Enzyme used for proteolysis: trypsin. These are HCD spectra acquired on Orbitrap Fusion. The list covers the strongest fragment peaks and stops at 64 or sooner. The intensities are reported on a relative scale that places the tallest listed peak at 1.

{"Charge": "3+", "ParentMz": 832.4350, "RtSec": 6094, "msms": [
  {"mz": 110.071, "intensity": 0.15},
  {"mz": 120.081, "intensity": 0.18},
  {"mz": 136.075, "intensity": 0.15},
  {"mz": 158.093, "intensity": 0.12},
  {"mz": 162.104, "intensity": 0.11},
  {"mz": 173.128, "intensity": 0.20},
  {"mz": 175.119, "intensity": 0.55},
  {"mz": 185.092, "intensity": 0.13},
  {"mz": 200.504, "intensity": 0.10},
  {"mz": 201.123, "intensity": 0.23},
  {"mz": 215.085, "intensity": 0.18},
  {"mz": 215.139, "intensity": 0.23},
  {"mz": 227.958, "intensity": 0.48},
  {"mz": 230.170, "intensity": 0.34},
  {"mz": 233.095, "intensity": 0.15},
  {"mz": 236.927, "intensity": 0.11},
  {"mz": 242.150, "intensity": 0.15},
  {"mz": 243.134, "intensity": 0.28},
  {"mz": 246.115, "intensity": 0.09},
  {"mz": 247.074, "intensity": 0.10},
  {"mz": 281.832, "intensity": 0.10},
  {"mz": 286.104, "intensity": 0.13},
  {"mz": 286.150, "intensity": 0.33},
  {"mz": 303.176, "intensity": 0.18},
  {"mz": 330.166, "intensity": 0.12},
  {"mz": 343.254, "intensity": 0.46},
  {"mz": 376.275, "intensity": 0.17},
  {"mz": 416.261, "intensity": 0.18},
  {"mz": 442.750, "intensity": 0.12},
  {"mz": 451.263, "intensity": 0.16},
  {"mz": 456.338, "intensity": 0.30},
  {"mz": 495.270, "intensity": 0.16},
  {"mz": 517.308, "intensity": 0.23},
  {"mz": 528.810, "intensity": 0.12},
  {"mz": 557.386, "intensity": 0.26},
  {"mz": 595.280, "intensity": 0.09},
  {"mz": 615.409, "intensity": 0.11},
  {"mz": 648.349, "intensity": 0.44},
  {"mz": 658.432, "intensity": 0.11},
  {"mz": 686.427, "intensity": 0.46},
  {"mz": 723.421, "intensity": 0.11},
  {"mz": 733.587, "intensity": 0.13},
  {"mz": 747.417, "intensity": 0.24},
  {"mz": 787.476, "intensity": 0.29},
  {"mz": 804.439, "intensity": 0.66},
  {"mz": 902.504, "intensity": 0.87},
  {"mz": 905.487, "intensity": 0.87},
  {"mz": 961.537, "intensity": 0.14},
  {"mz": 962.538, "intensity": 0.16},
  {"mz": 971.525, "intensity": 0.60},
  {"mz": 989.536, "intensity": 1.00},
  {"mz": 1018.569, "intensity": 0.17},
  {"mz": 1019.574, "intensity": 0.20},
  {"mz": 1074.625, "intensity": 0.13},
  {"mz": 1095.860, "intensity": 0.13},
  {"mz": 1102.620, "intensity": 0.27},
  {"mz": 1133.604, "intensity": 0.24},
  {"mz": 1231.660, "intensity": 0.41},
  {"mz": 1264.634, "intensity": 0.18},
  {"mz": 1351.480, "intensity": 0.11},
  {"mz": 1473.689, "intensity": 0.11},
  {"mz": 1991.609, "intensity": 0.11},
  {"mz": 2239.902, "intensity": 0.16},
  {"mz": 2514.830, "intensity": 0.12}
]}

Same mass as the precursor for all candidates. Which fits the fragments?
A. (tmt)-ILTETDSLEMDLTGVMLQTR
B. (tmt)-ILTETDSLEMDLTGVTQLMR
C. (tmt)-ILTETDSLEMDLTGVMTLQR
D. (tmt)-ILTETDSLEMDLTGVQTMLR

Pick C, (tmt)-ILTETDSLEMDLTGVMTLQR. b and y ions with a match: 18 for A, 17 for B, 20 for C and 17 for D.

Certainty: 0.99
Ions assigned: 175.119 is y1 +R, 303.176 is y2 +Q, 416.261 is y3 +L, 517.308 is y4 +T, 648.349 is y5 +M, 747.417 is y6 +V, 804.439 is y7 +G, 905.487 is y8 +T, 1018.569 is y9 +L, 1133.604 is y10 +D, 1264.634 is y11 +M, 343.254 is b1 +(tmt)-I, 456.338 is b2 +L, 557.386 is b3 +T, 686.427 is b4 +E, 787.476 is b5 +T, 902.504 is b6 +D, 989.536 is b7 +S, 1102.620 is b8 +L, 1231.660 is b9 +E, 158.093 is y1-NH3, 286.150 is y2-NH3, 971.525 is b7-H2O, 658.432 is a4, 961.537 is a7, 1074.625 is a8, 173.128 is int(SL-CO), 201.123 is int(SL), 215.085 is int(MT-H2O), 215.139 is int(LT), 233.095 is int(MT), 242.150 is int(LQ), 243.134 is int(LE), 247.074 is int(MD), 330.166 is int(SLE), 230.170 is tag ion, 962.538 is a7 M+1, 1019.574 is y9 M+1